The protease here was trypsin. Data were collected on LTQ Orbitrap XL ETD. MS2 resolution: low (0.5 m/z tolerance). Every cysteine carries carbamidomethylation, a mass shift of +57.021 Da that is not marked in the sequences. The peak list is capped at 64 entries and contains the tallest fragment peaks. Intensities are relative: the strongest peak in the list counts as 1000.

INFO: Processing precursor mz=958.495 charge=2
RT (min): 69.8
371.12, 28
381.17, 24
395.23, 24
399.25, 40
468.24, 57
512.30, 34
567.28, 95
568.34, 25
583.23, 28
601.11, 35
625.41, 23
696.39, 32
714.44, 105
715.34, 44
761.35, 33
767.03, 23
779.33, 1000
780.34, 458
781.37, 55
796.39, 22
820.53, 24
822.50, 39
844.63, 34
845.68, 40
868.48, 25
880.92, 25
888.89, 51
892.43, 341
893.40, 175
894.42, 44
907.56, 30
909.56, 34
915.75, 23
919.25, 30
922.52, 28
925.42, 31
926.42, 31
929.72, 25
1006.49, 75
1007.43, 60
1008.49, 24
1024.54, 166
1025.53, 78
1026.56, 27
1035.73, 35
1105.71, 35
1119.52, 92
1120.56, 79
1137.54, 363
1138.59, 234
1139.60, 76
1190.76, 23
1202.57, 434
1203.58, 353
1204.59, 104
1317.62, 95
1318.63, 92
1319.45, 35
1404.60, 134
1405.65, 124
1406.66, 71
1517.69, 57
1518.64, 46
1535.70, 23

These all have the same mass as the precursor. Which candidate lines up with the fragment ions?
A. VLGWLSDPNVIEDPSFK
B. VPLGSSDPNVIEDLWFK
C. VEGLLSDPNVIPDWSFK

The peptide is VEGLLSDPNVIPDWSFK (C). b and y ions that find a matching peak: 4 for A, 0 for B and 17 for C.

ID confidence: high, 99%
Marked peaks:
a4+ 371.12
b4+ 399.25
b5+ 512.30
y4+ 567.28
y4+ iso1 568.34
b7-H2O+ 696.39
b7+ 714.44
b7+ iso1 715.34
y6-H2O+ 761.35
y6+ 779.33
y6+ iso1 780.34
y7+ 892.43
y7+ iso1 893.40
b9-H2O+ 907.56
b9+ 925.42
b10-H2O+ 1006.49
b10+ 1024.54
b10+ iso1 1025.53
b11-H2O+ 1119.52
b11+ 1137.54
b11+ iso1 1138.59
y10+ 1202.57
y10+ iso1 1203.58
y11+ 1317.62
y11+ iso1 1318.63
y12+ 1404.60
y12+ iso1 1405.65
b14+ 1535.70